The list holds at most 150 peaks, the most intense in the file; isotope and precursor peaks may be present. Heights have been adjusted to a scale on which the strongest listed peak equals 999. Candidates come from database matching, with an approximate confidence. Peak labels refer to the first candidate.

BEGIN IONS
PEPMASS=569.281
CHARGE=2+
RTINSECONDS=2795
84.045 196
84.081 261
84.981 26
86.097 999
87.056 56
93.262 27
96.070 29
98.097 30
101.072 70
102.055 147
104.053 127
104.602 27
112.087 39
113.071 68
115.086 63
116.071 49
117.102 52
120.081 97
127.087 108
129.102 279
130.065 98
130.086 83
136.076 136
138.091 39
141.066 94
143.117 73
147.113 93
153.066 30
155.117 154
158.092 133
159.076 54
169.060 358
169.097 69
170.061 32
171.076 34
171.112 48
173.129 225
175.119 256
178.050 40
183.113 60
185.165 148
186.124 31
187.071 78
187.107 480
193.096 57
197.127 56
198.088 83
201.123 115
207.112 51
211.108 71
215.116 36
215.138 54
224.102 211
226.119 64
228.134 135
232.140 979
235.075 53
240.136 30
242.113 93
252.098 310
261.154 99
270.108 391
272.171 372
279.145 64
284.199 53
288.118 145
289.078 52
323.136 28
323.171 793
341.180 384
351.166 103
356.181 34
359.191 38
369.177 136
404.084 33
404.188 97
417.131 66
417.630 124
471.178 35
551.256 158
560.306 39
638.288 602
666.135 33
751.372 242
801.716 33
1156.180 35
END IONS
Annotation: 175.119 is y1 +R | 232.140 is y2 +G | 404.188 is y4 +GD | 551.256 is y5 +F | 638.288 is y6 +S | 751.372 is y7 +I | 187.071 is b2 +EG | 288.118 is b3 +T | 158.092 is y1-NH3 | 215.116 is y2-NH3 | 169.060 is b2-H2O | 270.108 is b3-H2O | 369.177 is b4-H2O | 102.055 is a1 | 159.076 is a2 | 173.129 is TV-CO internal | 183.113 is TV-H2O internal | 201.123 is TV internal | 84.045 is Imm-E-H2O | 86.097 is Imm-L/I | 112.087 is Imm-R-NH3 | 120.081 is Imm-F
Top candidate: EGTVISFGDGR
How sure: very high
Elemental formula: C48H76N14O18; Monoisotopic mass: 1136.5462 Da; Cleavages seen: 8 of 10; Protein: S-adenosylmethionine:tRNA ribosyltransferase-isomerase (queA, A0A0B6AWG2); Protein positions: 104-114; Taxon: Priestia megaterium; Neutral mass: 1136.547 Da

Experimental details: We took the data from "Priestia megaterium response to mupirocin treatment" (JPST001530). Taxonomy: Priestia megaterium NBRC 15308 = ATCC 14581. Experimental condition: strain: NBRC 15308 (ATCC 14581). Enzymatic digestion was performed using trypsin. Source instrument: Q Exactive.